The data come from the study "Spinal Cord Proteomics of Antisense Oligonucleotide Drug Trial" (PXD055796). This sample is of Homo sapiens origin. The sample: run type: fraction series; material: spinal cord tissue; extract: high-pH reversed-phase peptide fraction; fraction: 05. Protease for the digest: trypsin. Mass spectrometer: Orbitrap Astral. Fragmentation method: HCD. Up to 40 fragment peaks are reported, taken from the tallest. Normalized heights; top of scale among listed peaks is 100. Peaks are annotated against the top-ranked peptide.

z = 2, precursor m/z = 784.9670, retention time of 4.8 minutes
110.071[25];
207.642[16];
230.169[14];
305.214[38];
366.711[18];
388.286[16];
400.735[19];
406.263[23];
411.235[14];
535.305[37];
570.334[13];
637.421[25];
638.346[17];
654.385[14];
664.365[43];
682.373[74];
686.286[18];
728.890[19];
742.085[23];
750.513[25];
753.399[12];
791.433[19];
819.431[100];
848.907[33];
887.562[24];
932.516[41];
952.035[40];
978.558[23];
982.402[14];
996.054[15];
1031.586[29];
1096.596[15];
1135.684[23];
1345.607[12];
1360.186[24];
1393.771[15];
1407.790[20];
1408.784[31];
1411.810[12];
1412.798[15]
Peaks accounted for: y3 (637.421) | y4 (750.513) | y5 (887.562) | y7 (1135.684) | b2 (535.305) | b3 (682.373) | b4 (819.431) | b5 (932.516) | b6 (1031.586) | b3-H2O (664.365) | a1 (406.263) | a3 (654.385) | a4 (791.433) | imm H (110.071) | intact tag (305.214)
Best candidate: [TMTpro]-ETFHLVSK[TMTpro]
Probability: 99%
Formula: C60[13C]14H119N13[15N]4O19
Error: -1.6 ppm
Protein: AP-3 complex subunit sigma-1 (AP3S1, Q92572)
Residues whose order the peaks leave open: S7-K8